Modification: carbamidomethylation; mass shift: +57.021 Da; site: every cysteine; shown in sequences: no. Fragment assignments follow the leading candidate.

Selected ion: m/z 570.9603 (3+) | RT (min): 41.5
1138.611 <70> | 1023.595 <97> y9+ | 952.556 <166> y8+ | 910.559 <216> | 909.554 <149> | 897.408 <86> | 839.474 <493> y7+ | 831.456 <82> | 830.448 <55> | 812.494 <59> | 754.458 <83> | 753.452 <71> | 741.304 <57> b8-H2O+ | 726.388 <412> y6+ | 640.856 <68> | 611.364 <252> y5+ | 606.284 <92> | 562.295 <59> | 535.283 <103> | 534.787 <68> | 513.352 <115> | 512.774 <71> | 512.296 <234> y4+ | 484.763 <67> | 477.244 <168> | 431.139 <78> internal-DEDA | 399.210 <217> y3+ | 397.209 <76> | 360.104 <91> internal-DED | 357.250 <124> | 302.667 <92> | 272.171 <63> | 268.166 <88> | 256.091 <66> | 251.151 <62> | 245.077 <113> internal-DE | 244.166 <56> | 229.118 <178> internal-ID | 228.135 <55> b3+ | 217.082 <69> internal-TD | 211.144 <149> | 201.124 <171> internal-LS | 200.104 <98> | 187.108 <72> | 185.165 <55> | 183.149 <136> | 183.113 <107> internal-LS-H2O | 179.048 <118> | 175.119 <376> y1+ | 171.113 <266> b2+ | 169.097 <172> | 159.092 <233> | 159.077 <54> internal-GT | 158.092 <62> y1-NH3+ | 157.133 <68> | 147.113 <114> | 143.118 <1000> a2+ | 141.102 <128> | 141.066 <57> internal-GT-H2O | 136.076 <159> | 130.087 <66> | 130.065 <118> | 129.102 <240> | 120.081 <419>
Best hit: GLGTDEDAIIDVLSHR, probability 0.99
Chemical formula: C72H119N21O27
Mass error: +0.4 ppm
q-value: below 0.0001
From protein: Annexin (EmuJ_000244000, A0A087W210)
Location: 25-40
Precursor neutral mass: 1709.859 Da

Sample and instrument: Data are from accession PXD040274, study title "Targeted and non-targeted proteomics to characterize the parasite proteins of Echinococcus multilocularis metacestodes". Sample species: Echinococcus multilocularis. The sample: material: metacestode vesicle tissue; method: nanoLC C18, Q Exactive, data-dependent label-free. The protein sample was treated with trypsin for digestion. The method of fragmentation was HCD.